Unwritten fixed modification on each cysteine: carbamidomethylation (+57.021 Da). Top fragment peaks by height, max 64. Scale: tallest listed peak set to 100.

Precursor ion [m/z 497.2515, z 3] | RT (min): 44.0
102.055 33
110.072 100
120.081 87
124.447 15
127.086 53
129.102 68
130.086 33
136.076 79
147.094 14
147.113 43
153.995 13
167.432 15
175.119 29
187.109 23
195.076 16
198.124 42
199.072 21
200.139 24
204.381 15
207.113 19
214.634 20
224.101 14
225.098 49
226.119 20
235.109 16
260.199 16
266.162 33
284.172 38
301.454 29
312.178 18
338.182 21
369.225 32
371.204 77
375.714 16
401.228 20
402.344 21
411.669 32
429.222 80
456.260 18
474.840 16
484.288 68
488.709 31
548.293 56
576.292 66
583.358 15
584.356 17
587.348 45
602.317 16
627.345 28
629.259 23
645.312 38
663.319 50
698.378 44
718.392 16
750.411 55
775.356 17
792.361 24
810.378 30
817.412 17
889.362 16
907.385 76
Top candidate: RQGSFSEDVISHK
P(correct): 0.99
Modifications: none
Chemical formula: C63H100N20O22
Calculated monoisotopic mass: 1488.7321 Da
Intensity explained: 56%
Backbone bonds with an ion: 9 of 12
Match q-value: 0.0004
Observed mass: 1488.733 Da
Order not fixed by the main ion series: R1-S4
Peak identities: {"102.06": "imm(E)", "110.07": "imm(H)", "120.08": "imm(F)", "129.10": "y1-H2O+", "130.09": "y1-NH3+", "147.11": "y1+", "207.11": "int SF-CO", "225.10": "int SH", "235.11": "int SF", "266.16": "y2-H2O+", "284.17": "y2+", "338.18": "int ISH", "371.20": "y3+", "401.23": "a4+", "429.22": "b4+", "484.29": "y4+", "548.29": "a5+", "576.29": "b5+", "583.36": "y5+", "645.31": "b6-H2O+", "663.32": "b6+", "698.38": "y6+", "792.36": "b7+", "889.36": "b8-H2O+", "907.39": "b8+"}

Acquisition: The sample is from Sus scrofa domesticus. Digestion protease: trypsin. The instrument in this experiment was Q Exactive HF; ions were fragmented by HCD.